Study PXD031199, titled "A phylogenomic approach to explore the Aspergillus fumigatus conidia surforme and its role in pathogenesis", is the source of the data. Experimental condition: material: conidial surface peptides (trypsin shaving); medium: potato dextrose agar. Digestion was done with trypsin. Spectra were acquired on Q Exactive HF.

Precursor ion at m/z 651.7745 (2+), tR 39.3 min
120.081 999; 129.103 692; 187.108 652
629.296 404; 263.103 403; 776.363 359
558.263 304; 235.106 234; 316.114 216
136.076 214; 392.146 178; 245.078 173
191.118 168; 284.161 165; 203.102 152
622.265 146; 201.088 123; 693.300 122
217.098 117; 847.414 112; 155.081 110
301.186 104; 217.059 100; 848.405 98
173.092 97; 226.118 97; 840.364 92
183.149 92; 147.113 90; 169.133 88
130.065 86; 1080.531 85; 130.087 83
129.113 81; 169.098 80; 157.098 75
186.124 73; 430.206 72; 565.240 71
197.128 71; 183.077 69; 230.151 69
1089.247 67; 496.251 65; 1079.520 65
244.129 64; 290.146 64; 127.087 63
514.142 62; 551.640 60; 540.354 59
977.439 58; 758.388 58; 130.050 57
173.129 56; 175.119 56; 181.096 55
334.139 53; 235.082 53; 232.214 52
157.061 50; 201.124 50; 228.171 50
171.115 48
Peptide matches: {"FDEAFAGAGM(+15.99)RD": 0.95}
Modified residues: oxidation on M10
Molecular formula: C55H79N15O20S
Calculated monoisotopic mass: 1301.5347 Da
Precursor error: -0.2 ppm
Share of listed intensity explained: 33%
Cleavages seen: 7 of 11
Neutral mass: 1301.534 Da
Interpreted peaks: 290.146 = y2 +RD, 565.240 = y5 +AGM(+15.99), 622.265 = y6 +G, 693.300 = y7 +A, 840.364 = y8 +F, 263.103 = b2 +FD, 392.146 = b3 +E, 430.206 = y4-CH4SO, 558.263 = y6-CH4SO, 235.106 = a2, 316.114 = internal DEA, 120.081 = imm F, 129.113 = imm R